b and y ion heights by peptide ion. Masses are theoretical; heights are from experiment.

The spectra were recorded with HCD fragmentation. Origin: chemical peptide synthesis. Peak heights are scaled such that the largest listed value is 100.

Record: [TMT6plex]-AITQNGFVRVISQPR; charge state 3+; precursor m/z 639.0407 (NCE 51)
175.119 → 45 = y(1)+, 272.172 → 34 = y(2)+, 301.207 → 100 = b(1)+, 400.230 → 5 = y(3)+, 414.291 → 71 = b(2)+, 487.262 → 18 = y(4)+
515.339 → 32 = b(3)+, 600.346 → 18 = y(5)+, 608.854 → 5 = b(9)++, 643.398 → 18 = b(4)+, 699.415 → 13 = y(6)+, 757.441 → 8 = b(5)+
758.446 → 5 = b(12)++, 814.462 → 12 = b(6)+, 961.530 → 3 = b(7)+, 1060.599 → 2 = b(8)+

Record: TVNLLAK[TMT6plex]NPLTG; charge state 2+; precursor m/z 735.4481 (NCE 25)
177.087 → 4 = y(2)+, 201.123 → 19 = b(2)+, 290.171 → 2 = y(3)+, 315.166 → 41 = b(3)+, 387.224 → 60 = y(4)+, 428.250 → 43 = b(4)+
485.318 → 5 = b(7)++, 501.267 → 39 = y(5)+, 521.827 → 8 = y(8)++, 541.334 → 14 = b(5)+, 542.340 → 19 = b(8)++, 578.369 → 4 = y(9)++
590.866 → 18 = b(9)++, 612.372 → 9 = b(6)+, 635.390 → 21 = y(10)++, 647.408 → 26 = b(10)++, 697.932 → 26 = b(11)++, 858.525 → 58 = y(6)+
929.562 → 100 = y(7)+, 969.629 → 63 = b(7)+, 1042.646 → 58 = y(8)+, 1083.672 → 64 = b(8)+, 1155.730 → 11 = y(9)+, 1269.773 → 13 = y(10)+

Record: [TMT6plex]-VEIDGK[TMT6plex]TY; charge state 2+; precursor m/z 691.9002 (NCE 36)
182.081 → 12 = y(1)+, 329.239 → 39 = b(1)+, 458.281 → 65 = b(2)+, 550.839 → 17 = b(6)++, 571.365 → 19 = b(3)+, 601.363 → 15 = b(7)++
686.392 → 100 = b(4)+, 697.408 → 92 = y(4)+, 743.414 → 14 = b(5)+, 812.435 → 32 = y(5)+, 925.519 → 22 = y(6)+, 1054.562 → 39 = y(7)+

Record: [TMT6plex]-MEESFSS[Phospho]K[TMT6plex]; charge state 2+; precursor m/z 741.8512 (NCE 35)
361.211 → 45 = b(1)+, 376.276 → 100 = y(1)+, 490.253 → 45 = b(2)+, 619.296 → 51 = b(3)+, 706.328 → 40 = b(4)+, 853.396 → 46 = b(5)+
940.428 → 13 = b(6)+

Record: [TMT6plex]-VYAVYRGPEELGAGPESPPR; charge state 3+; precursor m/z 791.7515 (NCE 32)
175.119 → 14 = y(1)+, 272.172 → 4 = y(2)+, 329.239 → 52 = b(1)+, 341.680 → 6 = y(6)++, 369.224 → 34 = y(3)+, 456.257 → 100 = y(4)+
491.290 → 48 = b(6)++, 492.302 → 18 = b(2)+, 519.800 → 12 = b(7)++, 563.339 → 16 = b(3)+, 632.848 → 34 = b(9)++, 662.407 → 25 = b(4)+
668.331 → 3 = y(13)++, 682.352 → 12 = y(6)+, 697.369 → 38 = b(10)++, 739.373 → 21 = y(7)+, 753.911 → 14 = b(11)++, 774.892 → 4 = y(15)++
810.410 → 10 = y(8)+, 817.941 → 22 = b(13)++, 825.471 → 14 = b(5)+, 846.451 → 26 = b(14)++, 856.424 → 8 = y(16)++, 867.432 → 29 = y(9)+
894.978 → 4 = b(15)++, 905.958 → 4 = y(17)++, 941.476 → 8 = y(18)++, 959.499 → 58 = b(16)++, 980.516 → 20 = y(10)+, 1003.015 → 25 = b(17)++
1023.008 → 36 = y(19)++, 1109.559 → 64 = y(11)+, 1335.654 → 4 = y(13)+, 1392.675 → 9 = y(14)+

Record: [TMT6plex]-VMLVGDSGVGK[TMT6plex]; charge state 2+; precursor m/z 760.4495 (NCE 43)
329.239 → 100 = b(1)+, 376.276 → 19 = y(1)+, 433.297 → 40 = y(2)+, 460.279 → 92 = b(2)+, 532.366 → 7 = y(3)+, 573.363 → 46 = b(3)+
589.387 → 9 = y(4)+, 672.432 → 12 = b(4)+, 676.419 → 26 = y(5)+, 729.453 → 3 = b(5)+, 791.446 → 5 = y(6)+, 844.480 → 12 = b(6)+
848.468 → 17 = y(7)+, 931.512 → 3 = b(7)+, 947.536 → 7 = y(8)+, 988.534 → 5 = b(8)+, 1060.620 → 4 = y(9)+, 1087.602 → 2 = b(9)+
1191.661 → 4 = y(10)+

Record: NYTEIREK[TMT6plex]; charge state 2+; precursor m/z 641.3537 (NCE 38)
278.114 → 35 = b(2)+, 376.276 → 41 = y(1)+, 379.161 → 14 = b(3)+, 387.755 → 100 = y(4)++, 452.277 → 8 = y(5)++, 502.801 → 12 = y(6)++
505.318 → 45 = y(2)+, 508.204 → 11 = b(4)+, 584.332 → 14 = y(7)++, 777.389 → 13 = b(6)+, 1004.594 → 17 = y(6)+

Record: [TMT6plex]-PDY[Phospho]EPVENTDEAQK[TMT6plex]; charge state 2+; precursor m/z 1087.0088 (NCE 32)
376.276 → 54 = y(1)+, 442.250 → 100 = b(2)+, 504.334 → 30 = y(2)+, 575.371 → 33 = y(3)+, 685.280 → 20 = b(3)+, 704.414 → 69 = y(4)+
814.322 → 83 = b(4)+, 819.441 → 13 = y(5)+, 911.375 → 5 = b(5)+, 920.489 → 14 = y(6)+, 1010.443 → 31 = b(6)+, 1034.532 → 31 = y(7)+
1139.486 → 26 = b(7)+, 1163.574 → 27 = y(8)+, 1253.529 → 11 = b(8)+, 1359.695 → 62 = y(10)+, 1469.604 → 27 = b(10)+, 1488.738 → 7 = y(11)+
1598.646 → 11 = b(11)+, 1669.683 → 8 = b(12)+, 1731.768 → 15 = y(12)+, 1797.742 → 9 = b(13)+, 1846.795 → 3 = y(13)+

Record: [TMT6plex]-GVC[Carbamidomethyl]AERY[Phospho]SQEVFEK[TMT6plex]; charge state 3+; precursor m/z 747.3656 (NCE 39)
287.192 → 28 = b(1)+, 326.697 → 3 = y(3)++, 376.276 → 100 = y(1)+, 386.260 → 33 = b(2)+, 451.739 → 22 = b(6)++, 505.318 → 52 = y(2)+
546.291 → 26 = b(3)+, 573.254 → 6 = b(7)++, 616.770 → 7 = b(8)++, 617.328 → 22 = b(4)+, 652.387 → 81 = y(3)+, 680.800 → 18 = b(9)++
745.321 → 55 = b(10)++, 746.370 → 31 = b(5)+, 751.455 → 39 = y(4)+, 794.855 → 21 = b(11)++, 847.903 → 5 = y(11)++, 868.389 → 10 = b(12)++
880.498 → 14 = y(5)+, 927.918 → 5 = y(12)++, 932.911 → 11 = b(13)++, 977.453 → 3 = y(13)++, 1008.556 → 4 = y(6)+, 1095.588 → 7 = y(7)+
1489.634 → 1 = b(10)+

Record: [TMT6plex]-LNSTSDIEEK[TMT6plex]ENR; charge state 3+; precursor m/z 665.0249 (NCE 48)
175.119 → 100 = y(1)+, 289.162 → 95 = y(2)+, 343.254 → 73 = b(1)+, 388.235 → 8 = y(4)++, 418.204 → 12 = y(3)+, 452.756 → 7 = y(5)++
457.297 → 49 = b(2)+, 517.277 → 2 = y(6)++, 544.329 → 26 = b(3)+, 573.819 → 9 = y(7)++, 645.377 → 12 = b(4)+, 725.373 → 1 = y(10)++
732.409 → 8 = b(5)+, 775.462 → 12 = y(4)+, 825.910 → 1 = y(12)++, 847.436 → 48 = b(6)+, 904.505 → 5 = y(5)+, 909.978 → 1 = b(12)++
960.520 → 4 = b(7)+, 1033.548 → 3 = y(6)+, 1089.562 → 4 = b(8)+, 1146.632 → 5 = y(7)+, 1261.659 → 1 = y(8)+, 1348.691 → 1 = y(9)+

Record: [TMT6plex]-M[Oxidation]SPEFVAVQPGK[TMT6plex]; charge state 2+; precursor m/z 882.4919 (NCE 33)
376.276 → 14 = y(1)+, 377.206 → 14 = b(1)+, 433.297 → 4 = y(2)+, 464.238 → 11 = b(2)+, 530.350 → 100 = y(3)+, 658.409 → 17 = y(4)+
690.333 → 3 = b(4)+, 757.477 → 8 = y(5)+, 828.514 → 16 = y(6)+, 837.401 → 5 = b(5)+, 927.582 → 5 = y(7)+, 936.470 → 5 = b(6)+
1007.507 → 4 = b(7)+, 1074.651 → 2 = y(8)+, 1106.575 → 4 = b(8)+, 1234.634 → 5 = b(9)+, 1300.746 → 6 = y(10)+, 1387.778 → 2 = y(11)+